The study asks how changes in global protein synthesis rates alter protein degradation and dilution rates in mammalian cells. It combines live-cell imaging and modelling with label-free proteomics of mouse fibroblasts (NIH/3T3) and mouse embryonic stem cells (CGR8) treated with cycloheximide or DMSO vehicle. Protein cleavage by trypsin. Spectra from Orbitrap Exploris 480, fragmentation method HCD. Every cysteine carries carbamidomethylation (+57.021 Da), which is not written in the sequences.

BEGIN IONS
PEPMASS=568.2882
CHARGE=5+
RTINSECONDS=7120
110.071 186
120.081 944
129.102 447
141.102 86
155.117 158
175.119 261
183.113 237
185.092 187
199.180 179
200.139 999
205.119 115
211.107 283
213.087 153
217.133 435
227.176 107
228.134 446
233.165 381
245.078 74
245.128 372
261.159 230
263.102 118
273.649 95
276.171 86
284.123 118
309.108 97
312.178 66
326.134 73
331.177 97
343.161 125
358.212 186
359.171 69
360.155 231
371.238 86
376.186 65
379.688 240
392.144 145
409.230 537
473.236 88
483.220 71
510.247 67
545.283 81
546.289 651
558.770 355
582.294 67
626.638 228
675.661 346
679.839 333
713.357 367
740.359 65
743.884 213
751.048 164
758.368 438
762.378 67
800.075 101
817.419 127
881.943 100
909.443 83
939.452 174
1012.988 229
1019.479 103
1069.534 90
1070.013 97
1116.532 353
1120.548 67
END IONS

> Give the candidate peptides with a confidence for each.
1. NLDPFLLFDEFKGGKPGGFPDHPHR (high, 99%)

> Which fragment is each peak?
ion	m/z
imm(H)	110.071
imm(F)	120.081
y(1)+	175.119
int. DP-CO	185.092
int. LL-CO	199.180
a(2)+	200.139
y(3)++	205.119
b(2)-NH3+	211.107
int. DP	213.087
int. PF-CO	217.133
int. LL	227.176
b(2)+	228.134
int. FL-CO	233.165
int. DE	245.078
int. PF	245.128
int. FL	261.159
int. FD	263.102
y(4)++	273.649
int. FK	276.171
y(2)+	312.178
b(3)-NH3+	326.134
b(3)+	343.161
int. PFL	358.212
int. PGGF	359.171
int. DPF	360.155
int. KGGK	371.238
int. LFD	376.186
y(6)++	379.688
int. FDE	392.144
y(3)+	409.230
int. LDPF	473.236
y(9)++	510.247
y(15)+++	545.283
y(4)+	546.289
y(10)++	558.770
y(17)+++	626.638
y(18)+++	675.661
y(13)++	679.839
y(19)+++	713.357
y(6)-H2O+	740.359
y(14)++	743.884
y(20)+++	751.048
y(6)+	758.368
y(21)+++	800.075
y(15)++	817.419
y(16)++	881.943
y(17)++	939.452
y(18)++	1012.988
y(9)+	1019.479
y(19)++	1069.534
y(10)+	1116.532

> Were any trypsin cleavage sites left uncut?
1: after K12.

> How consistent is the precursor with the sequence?
m/z calculated: 568.2890. Resulting error: -1.4 ppm.

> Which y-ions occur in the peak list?
y1, y2, y3, y4, y6, y9, y10, y13, y14, y15, y16, y17, y18, y19, y20 and y21.

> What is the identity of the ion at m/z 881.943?
m/z 881.943: y(16)++, the last 16 residues (EFKGGKPGGFPDHPHR), charge 2+.